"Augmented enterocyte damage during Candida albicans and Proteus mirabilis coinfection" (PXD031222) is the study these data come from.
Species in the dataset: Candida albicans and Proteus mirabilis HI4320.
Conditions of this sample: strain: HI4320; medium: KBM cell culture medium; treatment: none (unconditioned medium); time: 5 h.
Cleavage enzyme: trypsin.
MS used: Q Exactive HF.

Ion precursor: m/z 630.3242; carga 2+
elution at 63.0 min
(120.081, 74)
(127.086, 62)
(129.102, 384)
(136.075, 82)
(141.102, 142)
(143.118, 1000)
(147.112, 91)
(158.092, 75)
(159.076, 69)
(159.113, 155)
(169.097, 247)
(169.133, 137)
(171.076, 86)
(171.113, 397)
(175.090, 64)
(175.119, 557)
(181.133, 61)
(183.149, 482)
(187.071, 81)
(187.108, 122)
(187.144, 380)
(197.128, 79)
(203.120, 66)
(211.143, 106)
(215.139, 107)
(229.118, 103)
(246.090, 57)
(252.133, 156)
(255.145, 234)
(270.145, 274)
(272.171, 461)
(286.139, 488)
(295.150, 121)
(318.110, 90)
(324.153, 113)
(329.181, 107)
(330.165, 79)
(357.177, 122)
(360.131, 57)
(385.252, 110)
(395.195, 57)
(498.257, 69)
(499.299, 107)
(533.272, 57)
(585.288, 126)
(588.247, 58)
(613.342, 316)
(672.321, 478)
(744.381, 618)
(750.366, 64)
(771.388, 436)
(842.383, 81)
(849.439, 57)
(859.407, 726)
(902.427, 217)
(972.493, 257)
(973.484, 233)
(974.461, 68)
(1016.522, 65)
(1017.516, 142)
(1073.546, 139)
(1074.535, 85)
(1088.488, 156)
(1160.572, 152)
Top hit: VSTLDMNNLPR (0.99)
Mods: none
Elemental formula: C52H90N16O18S
Theoretical neutral mass: 1258.6340 Da
Bond coverage: 10 of 10
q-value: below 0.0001
Source protein: Asparagine--tRNA ligase (asnS, B4EVB9)
Position in protein: 179-189
Taxon: Proteus mirabilis
Neutral mass: 1258.634 Da
Annotation:
- y1, 175.12
- y2, 272.17
- y3, 385.25
- y4, 499.30
- y5, 613.34
- y6, 744.38
- y7, 859.41
- y8, 972.49
- y9, 1073.55
- y10, 1160.57
- b2, 187.11
- y1-17, 158.09
- y2-17, 255.15
- y7-17, 842.38
- b2-18, 169.10
- b3-18, 270.15
- b5-18, 498.26
- a2, 159.11
- TLD internal, 330.17
- MNN internal, 360.13
Likely also present: GIDAMVSSWHR, 2+, precursor 629.80. Ions: b2 171.11, b3 286.14, b4 357.18, y4 585.29, y5 672.32, y6 771.39, y7 902.43, y9 1088.49